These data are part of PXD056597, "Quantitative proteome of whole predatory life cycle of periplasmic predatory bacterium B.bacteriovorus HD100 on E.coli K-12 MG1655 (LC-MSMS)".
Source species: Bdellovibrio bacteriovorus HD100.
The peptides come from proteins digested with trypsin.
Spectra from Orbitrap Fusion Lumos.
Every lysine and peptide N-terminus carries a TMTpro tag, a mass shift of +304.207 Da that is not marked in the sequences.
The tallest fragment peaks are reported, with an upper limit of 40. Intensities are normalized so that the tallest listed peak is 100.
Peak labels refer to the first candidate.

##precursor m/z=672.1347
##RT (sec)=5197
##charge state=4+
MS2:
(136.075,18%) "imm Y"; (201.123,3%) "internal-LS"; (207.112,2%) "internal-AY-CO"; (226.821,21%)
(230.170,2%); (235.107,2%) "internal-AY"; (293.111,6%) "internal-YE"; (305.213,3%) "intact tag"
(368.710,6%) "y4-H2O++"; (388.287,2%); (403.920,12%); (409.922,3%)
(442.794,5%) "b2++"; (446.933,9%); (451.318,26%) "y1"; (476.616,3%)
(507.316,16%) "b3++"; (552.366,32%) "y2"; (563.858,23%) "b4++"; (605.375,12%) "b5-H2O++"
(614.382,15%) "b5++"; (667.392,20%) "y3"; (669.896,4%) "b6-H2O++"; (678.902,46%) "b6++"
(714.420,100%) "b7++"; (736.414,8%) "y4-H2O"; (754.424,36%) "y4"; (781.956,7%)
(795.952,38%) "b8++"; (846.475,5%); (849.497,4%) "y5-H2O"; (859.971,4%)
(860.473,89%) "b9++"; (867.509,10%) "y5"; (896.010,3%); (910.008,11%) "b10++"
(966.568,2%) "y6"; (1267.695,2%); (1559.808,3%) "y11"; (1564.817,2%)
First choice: FKEITEAYEVLSDTK (prob. 99%)
Modifications: only the fixed ones
Precursor mass error: +0.1 ppm
Bonds covered: 13 of 14
Measured neutral mass: 2684.510 Da